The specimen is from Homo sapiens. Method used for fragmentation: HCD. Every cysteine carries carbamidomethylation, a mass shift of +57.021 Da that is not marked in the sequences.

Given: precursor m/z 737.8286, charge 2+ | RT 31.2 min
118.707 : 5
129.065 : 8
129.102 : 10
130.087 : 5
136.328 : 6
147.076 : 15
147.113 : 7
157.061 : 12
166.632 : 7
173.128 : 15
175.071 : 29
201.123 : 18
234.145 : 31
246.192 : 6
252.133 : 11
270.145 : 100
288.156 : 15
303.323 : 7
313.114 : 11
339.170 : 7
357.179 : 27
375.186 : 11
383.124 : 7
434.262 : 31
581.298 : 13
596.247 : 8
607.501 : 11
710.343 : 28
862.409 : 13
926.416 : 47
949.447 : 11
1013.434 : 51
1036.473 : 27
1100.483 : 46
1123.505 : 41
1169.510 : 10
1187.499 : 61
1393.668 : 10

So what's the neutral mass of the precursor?
With 1.00728 as the proton mass, (m/z − 1.00728) × 2 = 1473.643 Da.

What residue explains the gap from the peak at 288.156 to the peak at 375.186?
The spacing of 87.030 matches serine (S), whose residue mass is 87.032.

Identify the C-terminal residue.
K, that is, lysine.

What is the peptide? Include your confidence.
SSISSSSEEM[Oxidation]SLSK
Chance of being right: 99%

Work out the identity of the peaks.
270.145 b3-H2O, 1187.499 y11, 926.416 y8, 1100.483 y10, 434.262 y4, 234.145 y2, 175.071 b2, 710.343 y6, 357.179 b4-H2O, 201.123 int SI, 147.076 a2, 173.128 int SI-CO, 288.156 b3, 581.298 y5, 157.061 b2-H2O, 949.447 y9-CH4SO, 375.186 b4, 1169.510 y11-H2O, 129.102 y1-H2O, 147.113 y1, 130.087 y1-NH3